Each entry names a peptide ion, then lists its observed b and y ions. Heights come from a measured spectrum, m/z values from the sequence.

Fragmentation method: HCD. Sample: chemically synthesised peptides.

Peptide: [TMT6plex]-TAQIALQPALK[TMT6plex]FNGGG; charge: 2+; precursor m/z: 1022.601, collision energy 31
331.218 19 b1
402.255 19 b2
530.314 51 b3
643.398 46 b4
714.435 51 b5
797.508 38 b11(2+)
808.451 20 y6
827.519 47 b6
871.042 20 b12(2+)
921.536 9 y7
928.064 24 b13(2+)
955.577 82 b7
956.575 37 b14(2+)
985.085 16 b15(2+)
992.573 7 y8
1089.625 100 y9
1123.667 5 b9
1217.684 22 y10
1236.751 5 b10
1330.768 17 y11
1401.805 21 y12
1514.889 4 y13
1642.948 3 y14

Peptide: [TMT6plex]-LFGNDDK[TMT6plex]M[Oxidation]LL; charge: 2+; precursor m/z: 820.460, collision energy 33
245.186 2 y2
343.254 100 b1
392.221 1 y3
490.323 38 b2
547.344 12 b3
624.853 32 b7(2+)
649.337 2 y9(2+)
661.387 9 b4
698.371 33 b8(2+)
749.479 37 y4
754.913 48 b9(2+)
776.414 53 b5
864.506 19 y5
891.441 72 b6
979.533 2 y6
1093.576 3 y7
1150.598 10 y8
1297.666 19 y9

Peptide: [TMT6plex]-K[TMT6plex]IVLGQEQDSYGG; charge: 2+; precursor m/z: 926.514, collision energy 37
133.061 3 y2
296.124 14 y3
549.376 74 b6(2+)
587.428 85 b1
613.897 71 b7(2+)
677.927 31 b8(2+)
700.512 50 b2
735.440 100 b9(2+)
778.956 18 b10(2+)
799.581 50 b3
912.665 28 b4
969.686 19 b5
1097.745 17 b6
1226.787 10 b7
1354.846 2 b8
1469.873 2 b9

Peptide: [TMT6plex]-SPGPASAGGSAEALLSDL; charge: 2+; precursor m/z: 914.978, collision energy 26
132.102 11 y1
247.129 21 y2
317.202 100 b1
334.161 26 y3
447.245 47 y4
471.276 16 b3
560.329 21 y5
639.366 63 b5
726.398 32 b6
797.435 68 b7
854.457 37 b8
911.478 32 b9
998.510 42 b10
1069.548 37 b11
1198.590 47 b12
1269.627 100 b13
1382.711 79 b14
1495.795 11 b15
1512.754 16 y17

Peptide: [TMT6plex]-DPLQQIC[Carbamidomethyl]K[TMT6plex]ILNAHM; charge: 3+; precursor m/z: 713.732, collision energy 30
287.117 53 y2
345.197 37 b1
358.154 16 y3
472.197 16 y4
555.334 11 b3
585.281 11 y5
608.331 5 y8(2+)
683.393 16 b4
721.416 42 b8(2+)
777.958 37 b9(2+)
811.451 16 b5
834.500 42 b10(2+)
891.521 63 b11(2+)
898.000 21 y13(2+)
924.535 5 b6
927.040 100 b12(2+)
1215.654 5 y8

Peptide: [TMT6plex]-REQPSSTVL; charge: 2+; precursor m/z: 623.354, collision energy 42
132.102 20 y1
231.170 27 y2
370.716 19 b4(2+)
386.271 24 b1
414.232 56 b5(2+)
457.748 92 b6(2+)
508.272 100 b7(2+)
515.314 31 b2
557.806 20 b8(2+)
603.335 5 y6
643.372 22 b3
740.425 1 b4
827.457 9 b5
914.489 19 b6
1015.537 25 b7
1114.605 2 b8

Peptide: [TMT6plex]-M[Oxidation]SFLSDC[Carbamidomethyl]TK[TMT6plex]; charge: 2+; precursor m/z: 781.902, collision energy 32
376.276 47 y1
377.206 22 b1
464.238 9 b2
477.323 25 y2
611.306 15 b3
637.354 100 y3
724.390 9 b4
752.381 26 y4
811.422 6 b5
839.413 59 y5
926.449 15 b6
952.497 34 y6
1099.566 37 y7
1186.598 48 y8